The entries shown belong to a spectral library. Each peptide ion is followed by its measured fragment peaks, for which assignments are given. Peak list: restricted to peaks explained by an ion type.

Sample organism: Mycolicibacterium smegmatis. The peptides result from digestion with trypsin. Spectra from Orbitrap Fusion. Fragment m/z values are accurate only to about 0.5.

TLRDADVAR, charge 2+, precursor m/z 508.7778
m/z: 158.1; Int: 18 y1-NH3
m/z: 175.1; Int: 79 y1
m/z: 187.2; Int: 60 a2
m/z: 215.2; Int: 12 b2
m/z: 229.1; Int: 15 y2-NH3
m/z: 328.3; Int: 7 y3-NH3
m/z: 345.3; Int: 87 y3
m/z: 371.2; Int: 7 b3
m/z: 401.8; Int: 14 y7++
m/z: 458.3; Int: 9 y8++ or a4
m/z: 486.2; Int: 10 b4
m/z: 500.1; Int: 21 prec-H2O++
m/z: 531.3; Int: 26 y5
m/z: 532.2; Int: 6 y5 iso1
m/z: 628.3; Int: 16 y6-H2O
m/z: 646.4; Int: 27 y6
m/z: 647.3; Int: 9 y6 iso1
m/z: 672.4; Int: 100 b6
m/z: 673.4; Int: 13 b6 iso1
m/z: 771.4; Int: 21 b7
m/z: 772.4; Int: 6 b7 iso1
m/z: 785.4; Int: 35 y7-NH3
m/z: 786.5; Int: 9 y7-NH3 iso1
m/z: 842.4; Int: 20 b8
m/z: 843.4; Int: 6 b8 iso1
Reliability: 99%

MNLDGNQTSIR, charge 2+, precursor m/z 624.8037
m/z: 175.2; Int: 38 y1
m/z: 218.2; Int: 11 a2
m/z: 228.1; Int: 18 b2-H2O
m/z: 229.2; Int: 39 b2-NH3
m/z: 246.1; Int: 94 b2
m/z: 342.3; Int: 13 b3-NH3
m/z: 359.2; Int: 17 b3
m/z: 375.2; Int: 15 y3
m/z: 476.3; Int: 25 y4
m/z: 604.4; Int: 18 y5
m/z: 718.5; Int: 12 y6
m/z: 758.5; Int: 12 y7-NH3
m/z: 775.4; Int: 100 y7
m/z: 776.4; Int: 19 y7 iso1
m/z: 873.5; Int: 13 y8-NH3
m/z: 890.5; Int: 91 y8
m/z: 891.5; Int: 23 y8 iso1
m/z: 1003.5; Int: 60 y9
m/z: 1004.5; Int: 23 y9 iso1
m/z: 1117.6; Int: 18 y10
Reliability: 99%

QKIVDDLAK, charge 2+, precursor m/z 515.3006
m/z: 129.2; Int: 100 y1-H2O
m/z: 147.1; Int: 31 y1
m/z: 200.1; Int: 37 y2-H2O
m/z: 218.1; Int: 25 y2
m/z: 239.2; Int: 35 b2-H2O
m/z: 240.2; Int: 47 b2-NH3
m/z: 331.3; Int: 17 y3
m/z: 352.3; Int: 7 b3-H2O
m/z: 353.2; Int: 19 b3-NH3
m/z: 446.3; Int: 18 y4
m/z: 451.4; Int: 15 b4-H2O or y8++
m/z: 506.5; Int: 50 prec-H2O++
m/z: 561.3; Int: 25 y5
m/z: 660.4; Int: 41 y6
m/z: 661.3; Int: 7 y6 iso1
m/z: 773.5; Int: 65 y7
m/z: 774.5; Int: 12 y7 iso1
Reliability: 99%